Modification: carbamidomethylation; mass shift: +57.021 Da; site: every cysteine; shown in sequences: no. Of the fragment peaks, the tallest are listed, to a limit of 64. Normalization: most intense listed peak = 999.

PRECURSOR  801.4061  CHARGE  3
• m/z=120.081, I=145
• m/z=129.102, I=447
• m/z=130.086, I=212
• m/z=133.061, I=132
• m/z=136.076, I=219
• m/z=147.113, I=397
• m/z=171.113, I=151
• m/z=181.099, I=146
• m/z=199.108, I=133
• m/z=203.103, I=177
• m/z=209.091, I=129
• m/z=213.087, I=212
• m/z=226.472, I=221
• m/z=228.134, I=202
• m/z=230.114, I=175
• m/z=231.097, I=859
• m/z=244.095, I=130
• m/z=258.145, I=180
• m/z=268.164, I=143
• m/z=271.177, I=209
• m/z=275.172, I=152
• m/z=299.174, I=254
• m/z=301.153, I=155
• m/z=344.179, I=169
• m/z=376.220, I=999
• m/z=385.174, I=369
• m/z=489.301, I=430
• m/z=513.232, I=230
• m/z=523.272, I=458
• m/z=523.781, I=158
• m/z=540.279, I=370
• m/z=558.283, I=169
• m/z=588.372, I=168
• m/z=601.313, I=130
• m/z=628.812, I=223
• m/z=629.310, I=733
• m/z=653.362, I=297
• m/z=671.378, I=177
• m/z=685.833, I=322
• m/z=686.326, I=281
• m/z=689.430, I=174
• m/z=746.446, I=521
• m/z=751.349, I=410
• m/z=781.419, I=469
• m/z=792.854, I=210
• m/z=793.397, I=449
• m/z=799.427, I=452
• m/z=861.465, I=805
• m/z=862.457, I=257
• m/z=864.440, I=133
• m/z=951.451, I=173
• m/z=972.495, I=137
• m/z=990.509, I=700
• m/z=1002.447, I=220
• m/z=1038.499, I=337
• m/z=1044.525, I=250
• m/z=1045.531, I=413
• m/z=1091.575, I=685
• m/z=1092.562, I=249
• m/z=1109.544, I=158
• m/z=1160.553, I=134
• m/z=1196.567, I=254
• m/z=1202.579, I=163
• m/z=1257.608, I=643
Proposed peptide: LGGATGTLGAPTADQTEDGTVITQK
Match confidence: 99%
PTMs: none
Error: -0.3 ppm
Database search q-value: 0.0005
Measured neutral mass: 2401.196 Da
Residues whose order the peaks leave open: L1-G2, T5-T7, G9-A10, P11-Q15
Matched peaks:
129.102: y1-H2O
130.086: y1-NH3
147.113: y1
171.113: b2
181.099: int(PT-H2O)
199.108: int(PT)
203.103: int(TE-CO)
213.087: int(TE-H2O)
228.134: b3
230.114: int(QT)
231.097: int(TE)
244.095: int(DQ)
258.145: y2-NH3
271.177: a4
275.172: y2
299.174: b4
376.220: y3
385.174: int(PTAD)
489.301: y4
513.232: int(PTADQ)
540.279: b7-H2O
558.283: b7
588.372: y5
601.313: y11-H2O 2+
653.362: b8-H2O
671.378: b8
689.430: y6
746.446: y7
781.419: b10-H2O
793.397: y15-H2O 2+
799.427: b10
861.465: y8
972.495: y9-H2O
990.509: y9
1091.575: y10
1202.579: y11-NH3

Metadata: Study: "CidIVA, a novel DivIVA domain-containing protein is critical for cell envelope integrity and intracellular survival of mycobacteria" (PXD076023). The proteins had been digested by trypsin. These are HCD spectra acquired on orbitrap.